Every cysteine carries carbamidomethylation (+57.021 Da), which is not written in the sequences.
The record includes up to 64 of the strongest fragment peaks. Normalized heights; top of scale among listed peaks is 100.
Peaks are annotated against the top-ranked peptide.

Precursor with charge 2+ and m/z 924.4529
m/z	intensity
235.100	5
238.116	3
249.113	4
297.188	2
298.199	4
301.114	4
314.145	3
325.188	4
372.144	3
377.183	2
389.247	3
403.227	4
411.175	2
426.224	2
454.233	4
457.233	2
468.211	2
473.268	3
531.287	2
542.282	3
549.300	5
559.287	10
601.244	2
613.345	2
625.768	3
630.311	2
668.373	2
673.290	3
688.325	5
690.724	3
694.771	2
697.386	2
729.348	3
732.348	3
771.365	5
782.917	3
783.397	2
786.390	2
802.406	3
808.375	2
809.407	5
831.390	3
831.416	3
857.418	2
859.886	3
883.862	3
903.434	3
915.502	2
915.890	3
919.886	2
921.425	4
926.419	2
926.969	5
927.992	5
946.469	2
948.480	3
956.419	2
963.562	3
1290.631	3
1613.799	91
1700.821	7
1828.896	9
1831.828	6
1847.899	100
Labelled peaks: [(1847.899, "parent"), (1613.799, "y17"), (559.287, "b6"), (1700.821, "y18"), (688.325, "b7"), (403.227, "y5"), (325.188, "int. PGGI"), (301.114, "int. DAGG"), (831.416, "y9"), (314.145, "b3-18"), (732.348, "y8"), (531.287, "a6"), (783.397, "b8-18")]
Top candidate: FSPGGIELTDVDVDAGGAK (confidence 90%)
PTMs: none; Calculated mass: 1846.8949 Da; Error: -2.0 ppm; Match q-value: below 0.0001; Organism: Caulobacter vibrioides; Stretches of unproven order: P3-I6, L8-D10, D12-D14, A15-K19

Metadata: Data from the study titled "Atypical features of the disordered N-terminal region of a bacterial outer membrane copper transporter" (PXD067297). Sample origin: Caulobacter vibrioides NA1000. Sample conditions: strain: NA1000; medium: PYE. The enzyme used for digestion was trypsin. Which instrument? timsTOF Pro.